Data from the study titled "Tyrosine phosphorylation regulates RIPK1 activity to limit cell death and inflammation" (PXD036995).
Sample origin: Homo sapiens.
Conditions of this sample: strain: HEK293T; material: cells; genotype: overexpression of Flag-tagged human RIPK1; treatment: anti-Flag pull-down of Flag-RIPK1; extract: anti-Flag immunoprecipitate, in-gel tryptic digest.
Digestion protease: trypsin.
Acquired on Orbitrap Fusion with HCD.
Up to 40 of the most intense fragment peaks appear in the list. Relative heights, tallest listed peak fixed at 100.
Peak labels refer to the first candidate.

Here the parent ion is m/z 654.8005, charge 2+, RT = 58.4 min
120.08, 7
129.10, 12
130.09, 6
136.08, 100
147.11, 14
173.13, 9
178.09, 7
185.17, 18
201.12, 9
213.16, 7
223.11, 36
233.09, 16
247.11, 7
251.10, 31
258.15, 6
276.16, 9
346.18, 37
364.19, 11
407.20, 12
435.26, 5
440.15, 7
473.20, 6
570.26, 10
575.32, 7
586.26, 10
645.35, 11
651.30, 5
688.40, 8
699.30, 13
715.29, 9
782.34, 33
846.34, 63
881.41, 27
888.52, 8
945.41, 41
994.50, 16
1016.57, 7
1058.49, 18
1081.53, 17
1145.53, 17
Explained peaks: [(136.08, "Imm-Y"), (846.34, "y6"), (945.41, "y7"), (346.18, "b3-H2O"), (223.11, "a2"), (782.34, "y6-CH4SO"), (251.10, "b2"), (881.41, "y7-CH4SO"), (1058.49, "y8"), (185.17, "LV-CO internal"), (1145.53, "y9"), (1081.53, "y9-CH4SO"), (233.09, "b2-H2O"), (994.50, "y8-CH4SO"), (147.11, "y1"), (699.30, "y5"), (407.20, "y3"), (129.10, "y1-H2O"), (364.19, "b3"), (570.26, "y4"), (201.12, "SL internal"), (173.13, "SL-CO internal"), (276.16, "y2"), (213.16, "LV internal"), (440.15, "M[Oxidation]EY internal"), (258.15, "y2-H2O"), (473.20, "y7^2+"), (130.09, "y1-NH3")]
Suggested sequence: YSLVM[Oxidation]EYMEK [0.98]
PTMs: oxidation on M5
Molecular formula: C58H89N11O19S2
Backbone bonds with an ion: 9 of 9
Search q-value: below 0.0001
Protein match: Receptor-interacting serine/threonine-protein kinase 1 (RIPK1, Q13546)
Residues: 88-97
Protein's organism: Homo sapiens
Precursor neutral mass: 1307.586 Da
Stretches of unproven order: none